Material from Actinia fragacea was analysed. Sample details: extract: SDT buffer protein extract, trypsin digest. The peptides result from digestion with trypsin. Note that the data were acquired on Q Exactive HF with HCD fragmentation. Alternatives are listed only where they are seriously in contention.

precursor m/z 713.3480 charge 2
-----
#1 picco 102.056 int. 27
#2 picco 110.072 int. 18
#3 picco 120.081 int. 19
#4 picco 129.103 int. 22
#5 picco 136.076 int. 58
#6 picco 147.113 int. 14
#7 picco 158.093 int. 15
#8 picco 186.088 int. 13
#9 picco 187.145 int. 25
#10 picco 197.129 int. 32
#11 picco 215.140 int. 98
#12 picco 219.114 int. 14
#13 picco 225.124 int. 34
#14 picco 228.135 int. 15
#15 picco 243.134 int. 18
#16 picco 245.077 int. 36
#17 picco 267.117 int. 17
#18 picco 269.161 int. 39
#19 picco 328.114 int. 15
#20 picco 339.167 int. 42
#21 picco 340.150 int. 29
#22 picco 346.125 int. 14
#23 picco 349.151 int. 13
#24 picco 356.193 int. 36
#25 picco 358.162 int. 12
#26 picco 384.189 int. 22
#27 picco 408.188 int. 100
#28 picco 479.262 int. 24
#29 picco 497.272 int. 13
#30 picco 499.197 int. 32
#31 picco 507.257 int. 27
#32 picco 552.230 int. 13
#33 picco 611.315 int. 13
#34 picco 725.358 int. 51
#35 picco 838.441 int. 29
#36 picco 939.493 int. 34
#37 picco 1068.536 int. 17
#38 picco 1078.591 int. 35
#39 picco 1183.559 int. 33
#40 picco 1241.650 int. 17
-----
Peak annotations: 102.056: a1, 110.072: immonium H, 215.140: a2, 225.124: b2-H2O, 228.135: int(LN), 243.134: b2, 245.077: int(DE), 269.161: y2, 328.114: int(DET-H2O), 340.150: b3-H2O, 346.125: int(DET), 358.162: b3, 384.189: y3, 479.262: y4-H2O, 497.272: y4, 611.315: y5, 725.358: y6, 838.441: y7, 939.493: y8, 1068.536: y9, 1183.559: y10
Candidates, best first:
1. ELDETLNNLDHL (firm)
Precursor error: +2.2 ppm | Intensity explained: 52% | Cleavages seen: 9 of 11 | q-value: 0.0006 | Order not shown by the fragments: E1-L2, H11-L12